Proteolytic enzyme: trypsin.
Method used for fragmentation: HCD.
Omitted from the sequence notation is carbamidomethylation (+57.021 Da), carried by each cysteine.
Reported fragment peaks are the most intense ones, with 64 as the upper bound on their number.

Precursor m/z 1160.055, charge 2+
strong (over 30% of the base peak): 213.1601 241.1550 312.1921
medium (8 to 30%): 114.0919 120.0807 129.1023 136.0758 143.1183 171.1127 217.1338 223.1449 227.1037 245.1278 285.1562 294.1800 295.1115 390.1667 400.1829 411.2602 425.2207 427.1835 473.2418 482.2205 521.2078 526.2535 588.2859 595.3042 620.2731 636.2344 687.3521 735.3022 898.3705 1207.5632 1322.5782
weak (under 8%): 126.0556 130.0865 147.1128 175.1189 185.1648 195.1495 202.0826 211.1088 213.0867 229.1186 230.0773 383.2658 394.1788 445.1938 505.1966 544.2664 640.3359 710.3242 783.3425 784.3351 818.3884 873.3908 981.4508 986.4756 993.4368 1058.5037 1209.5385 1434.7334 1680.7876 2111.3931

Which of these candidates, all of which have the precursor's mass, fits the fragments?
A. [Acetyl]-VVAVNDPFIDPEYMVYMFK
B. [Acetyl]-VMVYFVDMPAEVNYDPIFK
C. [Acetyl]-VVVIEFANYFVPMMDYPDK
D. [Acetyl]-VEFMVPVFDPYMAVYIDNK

A, sequence [Acetyl]-VVAVNDPFIDPEYMVYMFK.

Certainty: high
Peak annotations: 114.0919 is a1 | 120.0807 is imm F | 129.1023 is y1-H2O | 130.0865 is y1-NH3 | 136.0758 is imm Y | 143.1183 is int VA-CO | 147.1128 is y1 | 171.1127 is int VA | 202.0826 is int ND-CO | 213.0867 is int DP | 213.1601 is a2 | 217.1338 is int PF-CO | 223.1449 is b2-H2O | 227.1037 is int PE | 229.1186 is int ID | 230.0773 is int ND | 241.1550 is b2 | 245.1278 is int PF | 285.1562 is int AVN | 294.1800 is y2 | 295.1115 is int YM | 312.1921 is b3 | 383.2658 is a4 | 390.1667 is int PEY | 394.1788 is int YMV | 400.1829 is int AVND | 411.2602 is b4 | 425.2207 is y3 | 473.2418 is int DPFI | 505.1966 is int DPEY | 521.2078 is int PEYM | 588.2859 is y4 | 620.2731 is int PEYMV | 640.3359 is b6 | 687.3521 is y5 | 783.3425 is int PEYMVY | 818.3884 is y6 | 981.4508 is y7 | 1207.5632 is y9 | 1322.5782 is y10